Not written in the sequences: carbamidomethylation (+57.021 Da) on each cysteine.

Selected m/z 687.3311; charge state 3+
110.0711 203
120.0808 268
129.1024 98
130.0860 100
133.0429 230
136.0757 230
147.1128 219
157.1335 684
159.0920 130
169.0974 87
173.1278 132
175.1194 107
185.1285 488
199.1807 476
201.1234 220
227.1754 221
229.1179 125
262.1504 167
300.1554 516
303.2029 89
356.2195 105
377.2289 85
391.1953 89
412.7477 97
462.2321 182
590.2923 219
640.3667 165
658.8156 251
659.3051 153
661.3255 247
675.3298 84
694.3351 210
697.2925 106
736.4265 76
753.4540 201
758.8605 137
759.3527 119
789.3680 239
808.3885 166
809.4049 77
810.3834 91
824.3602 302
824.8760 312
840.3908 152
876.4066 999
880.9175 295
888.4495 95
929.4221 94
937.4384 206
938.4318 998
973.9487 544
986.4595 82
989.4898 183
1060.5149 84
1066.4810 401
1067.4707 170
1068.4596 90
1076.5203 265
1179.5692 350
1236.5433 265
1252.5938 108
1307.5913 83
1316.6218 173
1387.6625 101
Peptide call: LADLMEAHLEEFAQAESR
Estimated confidence: 0.99
Other possibilities: none
Modifications: none; Molecular formula: C88H138N24O31S; Share of listed intensity explained: 53%; Bond coverage: 16 of 17; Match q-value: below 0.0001; Residues whose order the peaks leave open: L4-M5
Fragment matches: 110.07 imm H; 120.08 imm F; 157.13 a2+; 175.12 y1+; 185.13 b2+; 201.12 DL-CO internal; 229.12 DL internal; 262.15 y2+; 300.16 b3+; 391.20 y3+; 462.23 y4+; 590.29 y5+; 658.82 y11++; 661.33 y6+; 694.34 y12++; 758.86 y13++; 808.39 y7+; 880.92 y15++; 929.42 y16-H2O++; 937.44 y8+; 938.43 y16++; 973.95 y17++; 1066.48 y9+; 1179.57 y10+; 1252.59 b11+; 1316.62 y11+; 1387.66 y12+

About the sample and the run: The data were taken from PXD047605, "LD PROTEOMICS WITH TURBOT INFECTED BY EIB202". The sample was sourced from Scophthalmus maximus. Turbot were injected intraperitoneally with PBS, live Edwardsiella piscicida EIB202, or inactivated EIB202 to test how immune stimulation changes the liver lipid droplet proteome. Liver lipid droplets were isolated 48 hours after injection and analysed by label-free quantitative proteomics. Sample conditions: material: liver lipid droplets; time: 48 hours post-injection; treatment: PBS injection (control). The protease used was trypsin. Note that the data were acquired on Q Exactive HF with HCD fragmentation.